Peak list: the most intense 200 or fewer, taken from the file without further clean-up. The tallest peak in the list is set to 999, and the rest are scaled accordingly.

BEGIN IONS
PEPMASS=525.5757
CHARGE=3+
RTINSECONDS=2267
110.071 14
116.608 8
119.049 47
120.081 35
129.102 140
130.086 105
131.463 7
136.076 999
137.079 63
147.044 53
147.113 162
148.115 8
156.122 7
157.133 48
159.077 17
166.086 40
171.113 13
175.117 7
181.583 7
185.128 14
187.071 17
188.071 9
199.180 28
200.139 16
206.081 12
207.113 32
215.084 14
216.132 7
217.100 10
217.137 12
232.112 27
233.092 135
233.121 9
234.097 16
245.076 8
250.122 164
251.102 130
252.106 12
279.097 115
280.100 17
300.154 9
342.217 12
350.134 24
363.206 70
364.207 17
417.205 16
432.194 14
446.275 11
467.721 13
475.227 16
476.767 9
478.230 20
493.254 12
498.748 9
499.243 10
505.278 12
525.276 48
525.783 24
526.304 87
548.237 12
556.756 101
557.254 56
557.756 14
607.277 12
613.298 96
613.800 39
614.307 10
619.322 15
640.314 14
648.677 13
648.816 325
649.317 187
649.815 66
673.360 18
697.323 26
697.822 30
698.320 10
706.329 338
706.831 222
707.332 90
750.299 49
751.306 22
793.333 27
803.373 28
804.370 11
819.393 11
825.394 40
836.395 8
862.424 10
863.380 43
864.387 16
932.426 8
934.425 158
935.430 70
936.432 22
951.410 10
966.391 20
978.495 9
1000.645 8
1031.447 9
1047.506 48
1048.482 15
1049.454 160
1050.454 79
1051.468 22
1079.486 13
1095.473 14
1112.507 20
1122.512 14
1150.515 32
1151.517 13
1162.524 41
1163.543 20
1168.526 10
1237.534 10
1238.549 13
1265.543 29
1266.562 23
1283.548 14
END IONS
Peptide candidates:
  YDAIYRGEEDLCK, confident
Modified residues: none
Molecular formula: C68H103N17O24S
Error: -1.9 ppm
Explained intensity: 69%
Cleavages seen: 11 of 12
Measured neutral mass: 1573.705 Da
Order not shown by the fragments: G7-E8
Peak identities:
| m/z | ion |
|---|---|
| 147.11 | y1 +K |
| 250.12 | y2 +C |
| 363.21 | y3 +L |
| 478.23 | y4 +D |
| 607.28 | y5 +E |
| 793.33 | y7 +GE |
| 475.23 | y8 2+ +R |
| 1112.51 | y9 +Y |
| 556.76 | y9 2+ |
| 613.30 | y10 2+ +I |
| 648.82 | y11 2+ +A |
| 706.33 | y12 2+ +D |
| 279.10 | b2 +YD |
| 350.13 | b3 +A |
| 129.10 | y1-H2O |
| 130.09 | y1-NH3 |
| 232.11 | y2-H2O |
| 233.09 | y2-NH3 |
| 1095.47 | y9-NH3 |
| 548.24 | y9-NH3 2+ |
| 697.32 | y12-H2O 2+ |
| 697.82 | y12-NH3 2+ |
| 951.41 | b8-NH3 |
| 1079.49 | b9-H2O |
| 251.10 | a2 |
| 157.13 | int. AI-CO |
| 159.08 | int. DA-CO |
| 185.13 | int. AI |
| 187.07 | int. DA |
| 217.10 | int. LC |
| 245.08 | int. ED |
| 300.15 | int. DAI |
| 136.08 | imm(Y) |
| 137.08 | imm(Y) M+1 |
| 148.12 | y1 M+1 |
| 234.10 | y2-NH3 M+1 |
| 252.11 | a2 M+1 |
| 280.10 | b2 M+1 |
| 364.21 | y3 M+1 |
| 557.25 | y9 2+ M+1 |
| 557.76 | y9 2+ M+2 |
| 613.80 | y10 2+ M+1 |
| 614.31 | y10 2+ M+2 |
| 649.32 | y11 2+ M+1 |
| 649.82 | y11 2+ M+2 |
| 698.32 | y12-NH3 2+ M+1 |
| 706.83 | y12 2+ M+1 |
| 707.33 | y12 2+ M+2 |

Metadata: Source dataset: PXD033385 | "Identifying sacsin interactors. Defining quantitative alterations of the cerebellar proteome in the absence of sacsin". The study's record names Homo sapiens and Mus musculus. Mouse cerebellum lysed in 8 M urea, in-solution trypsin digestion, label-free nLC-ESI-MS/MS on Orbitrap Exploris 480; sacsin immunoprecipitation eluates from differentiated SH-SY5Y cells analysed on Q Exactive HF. Sample details: strain: C57BL/6; material: cerebellum; genotype: wild type; extract: whole tissue lysate (8 M urea); method: Orbitrap Exploris 480. Digested with trypsin. Fragmentation technique: HCD.